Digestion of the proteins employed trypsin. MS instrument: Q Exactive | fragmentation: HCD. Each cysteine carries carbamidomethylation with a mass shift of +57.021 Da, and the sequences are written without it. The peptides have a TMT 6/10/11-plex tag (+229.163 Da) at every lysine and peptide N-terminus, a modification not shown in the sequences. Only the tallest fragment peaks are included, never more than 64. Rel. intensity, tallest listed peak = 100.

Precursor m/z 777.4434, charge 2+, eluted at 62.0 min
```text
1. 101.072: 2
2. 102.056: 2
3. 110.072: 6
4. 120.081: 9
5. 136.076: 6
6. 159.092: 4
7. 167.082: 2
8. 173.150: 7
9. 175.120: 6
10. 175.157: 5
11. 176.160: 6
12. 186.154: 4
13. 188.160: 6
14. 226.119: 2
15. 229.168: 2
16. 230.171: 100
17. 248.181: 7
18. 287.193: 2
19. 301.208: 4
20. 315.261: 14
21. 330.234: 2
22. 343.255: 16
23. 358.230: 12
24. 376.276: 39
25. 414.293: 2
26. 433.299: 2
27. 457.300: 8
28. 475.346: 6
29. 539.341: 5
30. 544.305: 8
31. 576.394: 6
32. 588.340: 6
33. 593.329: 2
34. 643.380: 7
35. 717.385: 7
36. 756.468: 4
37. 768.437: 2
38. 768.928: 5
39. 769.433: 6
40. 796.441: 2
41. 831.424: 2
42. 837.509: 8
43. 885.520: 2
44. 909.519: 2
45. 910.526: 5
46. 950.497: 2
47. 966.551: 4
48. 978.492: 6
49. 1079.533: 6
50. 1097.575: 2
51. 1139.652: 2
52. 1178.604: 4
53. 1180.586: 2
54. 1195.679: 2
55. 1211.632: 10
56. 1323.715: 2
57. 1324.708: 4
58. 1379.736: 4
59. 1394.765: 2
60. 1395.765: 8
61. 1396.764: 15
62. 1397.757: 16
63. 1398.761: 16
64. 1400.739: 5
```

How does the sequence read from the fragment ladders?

The 2+ precursor at m/z 777.4434 corresponds to a neutral mass of 1552.872 Da.

From a start of water plus a proton (19.018), the y ions read from the C-terminal end:
y1 376.276: +357.258 = K(+229.16)
y2 475.346: +99.070 = V
y3 576.394: +101.048 = T
y ion 837.509: +261.115 = a gap (could be F + N, in either order)
y ion 966.551: +129.042 = E
y ion 1097.575: +131.024 = M
y ion 1211.632: +114.057 = N
Subtract the last y ion from the whole peptide (MH+): 342.25 = L/I with the terminal +229.16

The b-ion series, read from the N-terminus, with a start of 1.007 (one proton):
b1 343.255: +342.248 = L/I with the terminal +229.16
b2 457.300: +114.045 = N
b3 588.340: +131.040 = M
b4 717.385: +129.045 = E
b ion 831.424: +114.039 = maybe N, or G + G
b ion 978.492: +147.068 = F
b ion 1079.533: +101.041 = T
b ion 1178.604: +99.071 = V
MH+ - H2O - last b ion: 357.26 = K(+229.16)

Putting the steps together: LNME{114.039}FTVK. This is not a full sequence. Any L could be I.

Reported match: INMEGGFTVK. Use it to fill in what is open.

114.039 Da is GG, whose residues add up to 114.043.
Total: 1552.869 Da calculated, 1552.872 Da from the precursor.

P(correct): 0.99
Ion assignments:
mz,ion
376.276,y1 +K
475.346,y2 +V
576.394,y3 +T
837.509,y6 +GGF
966.551,y7 +E
1097.575,y8 +M
1211.632,y9 +N
343.255,b1 +I
457.300,b2 +N
588.340,b3 +M
717.385,b4 +E
831.424,b6 +GG
978.492,b7 +F
1079.533,b8 +T
1178.604,b9 +V
315.261,a1
950.497,a7
768.437,precursor-H2O^2
768.928,precursor-NH3^2
102.056,Imm-E
120.081,Imm-F
230.171,tag ion
769.433,precursor-NH3^2 M+1